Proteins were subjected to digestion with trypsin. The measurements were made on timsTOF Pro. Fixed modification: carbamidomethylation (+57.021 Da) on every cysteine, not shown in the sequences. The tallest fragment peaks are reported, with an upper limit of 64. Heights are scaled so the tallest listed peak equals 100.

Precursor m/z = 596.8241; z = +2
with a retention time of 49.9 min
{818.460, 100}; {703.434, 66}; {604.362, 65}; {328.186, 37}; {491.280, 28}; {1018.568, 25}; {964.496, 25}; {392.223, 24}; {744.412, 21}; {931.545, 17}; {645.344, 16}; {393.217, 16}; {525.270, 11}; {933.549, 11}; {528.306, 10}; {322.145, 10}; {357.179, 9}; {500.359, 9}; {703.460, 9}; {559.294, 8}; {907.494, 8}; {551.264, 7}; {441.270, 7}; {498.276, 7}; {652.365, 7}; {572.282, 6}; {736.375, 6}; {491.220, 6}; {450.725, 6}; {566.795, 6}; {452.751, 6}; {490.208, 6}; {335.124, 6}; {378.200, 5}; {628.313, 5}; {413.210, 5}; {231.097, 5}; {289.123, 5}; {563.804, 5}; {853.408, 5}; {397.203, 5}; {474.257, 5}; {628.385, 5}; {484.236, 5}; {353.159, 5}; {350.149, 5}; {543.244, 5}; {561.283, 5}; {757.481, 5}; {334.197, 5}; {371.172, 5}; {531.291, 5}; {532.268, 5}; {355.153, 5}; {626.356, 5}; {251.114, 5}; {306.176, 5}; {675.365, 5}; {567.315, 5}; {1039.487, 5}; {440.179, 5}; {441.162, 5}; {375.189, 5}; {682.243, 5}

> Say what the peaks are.
491.280 y5 | 604.362 y6 | 703.434 y7 | 818.460 y8 | 931.545 y9 | 1018.568 y10 | 375.189 b4 | 490.208 b5 | 474.257 y5-NH3 | 357.179 b4-H2O | 328.186 internal LDV | 441.270 internal LDVL

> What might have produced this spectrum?
SSSLDVLVSSAK (prob. 0.99)

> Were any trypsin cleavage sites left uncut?
The peptide contains none.

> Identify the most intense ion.
The signal at m/z 818.460 is annotated y8: the last 8 residues (DVLVSSAK), charge 1+.